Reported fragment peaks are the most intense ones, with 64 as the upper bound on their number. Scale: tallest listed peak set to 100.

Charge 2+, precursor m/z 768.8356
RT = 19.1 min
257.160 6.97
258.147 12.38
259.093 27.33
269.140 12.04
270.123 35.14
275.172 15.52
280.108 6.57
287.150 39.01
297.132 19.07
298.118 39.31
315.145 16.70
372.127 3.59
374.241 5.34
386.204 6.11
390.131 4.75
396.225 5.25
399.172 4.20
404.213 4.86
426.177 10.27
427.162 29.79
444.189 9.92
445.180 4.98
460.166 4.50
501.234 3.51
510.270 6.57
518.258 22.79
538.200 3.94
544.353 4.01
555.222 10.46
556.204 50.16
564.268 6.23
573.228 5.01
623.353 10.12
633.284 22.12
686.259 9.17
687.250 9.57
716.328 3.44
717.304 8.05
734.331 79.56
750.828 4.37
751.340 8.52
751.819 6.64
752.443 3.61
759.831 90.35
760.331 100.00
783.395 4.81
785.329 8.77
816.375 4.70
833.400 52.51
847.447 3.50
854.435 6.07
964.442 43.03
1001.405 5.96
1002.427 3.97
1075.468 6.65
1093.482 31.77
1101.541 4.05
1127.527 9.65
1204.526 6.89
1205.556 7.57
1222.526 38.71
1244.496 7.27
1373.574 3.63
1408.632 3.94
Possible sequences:
1. QWEEMVTDNEQK (99%)
Modifications: none | Formula: C64H97N17O25S | Precursor error: +0.3 ppm | Bonds covered: 9 of 11 | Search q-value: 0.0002 | Measured neutral mass: 1535.657 Da | Peptide ends: one end was not made by the enzyme
Fragment annotation:
257.160,y(2)-H2O
258.147,y(2)-NH3
259.093,internal EE
275.172,y(2)
287.150,a(2)
297.132,b(2)-H2O
298.118,b(2)-NH3
315.145,b(2)
386.204,y(3)-H2O
390.131,internal EEM
404.213,y(3)
426.177,b(3)-H2O
427.162,b(3)-NH3
444.189,b(3)
460.166,internal TDNE
501.234,y(4)-NH3
518.258,y(4)
555.222,b(4)-H2O
556.204,b(4)-NH3
573.228,b(4)
633.284,y(5)
686.259,b(5)-H2O
687.250,b(5)-NH3
717.304,y(6)-NH3
734.331,y(6)
759.831,parent-H2O^2
760.331,parent-H2O^2+i
785.329,b(6)-H2O
816.375,y(7)-NH3
833.400,y(7)
964.442,y(8)
1001.405,b(8)-H2O
1075.468,y(9)-H2O
1093.482,y(9)
1204.526,y(10)-H2O
1222.526,y(10)
1244.496,b(10)-H2O

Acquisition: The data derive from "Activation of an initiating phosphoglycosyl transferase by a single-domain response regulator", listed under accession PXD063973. Species: Myxococcus xanthus DK 1622. Conditions of this sample: strain: DK1622 background; material: cells. The protein sample was treated with trypsin for digestion. Spectra were recorded on Orbitrap Exploris 480 using HCD fragmentation.